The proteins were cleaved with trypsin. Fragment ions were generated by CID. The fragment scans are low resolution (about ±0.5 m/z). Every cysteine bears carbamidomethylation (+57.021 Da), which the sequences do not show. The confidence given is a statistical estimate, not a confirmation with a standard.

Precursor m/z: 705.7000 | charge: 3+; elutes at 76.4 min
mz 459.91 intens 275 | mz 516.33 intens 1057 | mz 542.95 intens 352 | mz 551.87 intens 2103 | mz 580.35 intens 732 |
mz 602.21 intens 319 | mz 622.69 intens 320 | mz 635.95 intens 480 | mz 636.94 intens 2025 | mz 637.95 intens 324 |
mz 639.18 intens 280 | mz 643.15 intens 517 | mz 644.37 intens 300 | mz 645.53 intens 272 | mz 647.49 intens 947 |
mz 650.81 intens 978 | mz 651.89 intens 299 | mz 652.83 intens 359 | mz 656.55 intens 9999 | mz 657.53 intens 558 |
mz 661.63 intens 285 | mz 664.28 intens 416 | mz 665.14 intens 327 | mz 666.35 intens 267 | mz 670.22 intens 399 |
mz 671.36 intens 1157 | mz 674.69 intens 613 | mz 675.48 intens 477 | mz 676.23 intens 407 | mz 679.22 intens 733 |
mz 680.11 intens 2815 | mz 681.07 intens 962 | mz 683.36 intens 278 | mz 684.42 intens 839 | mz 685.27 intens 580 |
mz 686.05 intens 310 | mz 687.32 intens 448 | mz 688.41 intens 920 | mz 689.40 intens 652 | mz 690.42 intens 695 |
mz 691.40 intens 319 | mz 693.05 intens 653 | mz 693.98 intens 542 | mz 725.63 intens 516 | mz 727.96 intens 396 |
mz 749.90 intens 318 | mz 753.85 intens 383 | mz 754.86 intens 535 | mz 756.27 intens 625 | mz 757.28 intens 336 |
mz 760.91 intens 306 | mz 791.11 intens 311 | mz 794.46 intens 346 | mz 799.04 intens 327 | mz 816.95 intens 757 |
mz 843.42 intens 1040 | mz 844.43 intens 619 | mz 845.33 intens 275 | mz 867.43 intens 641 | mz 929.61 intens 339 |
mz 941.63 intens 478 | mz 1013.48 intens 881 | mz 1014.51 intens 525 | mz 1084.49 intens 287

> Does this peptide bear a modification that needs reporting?
No modifications to list.

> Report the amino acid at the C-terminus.
Lysine, K.

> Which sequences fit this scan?
LDHTHSLNIAGLSLDFFSK
How sure: very high

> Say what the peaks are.
516.33: b9++, 551.87: b10++, 636.94: b12++, 647.49: y12-H2O++, 656.55: y12++, 671.36: b13-H2O++, 680.11: b13++, 843.42: y7, 844.43: y7 13C, 1013.48: y9, 1014.51: y9 13C

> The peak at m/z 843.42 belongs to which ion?
m/z 843.42 is assigned as y7, that is, the last 7 residues (SLDFFSK), charge 1+.

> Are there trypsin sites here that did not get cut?
Missed sites: 0.

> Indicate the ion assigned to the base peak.
m/z 656.55 is assigned as y12++, that is, the last 12 residues (NIAGLSLDFFSK), charge 2+.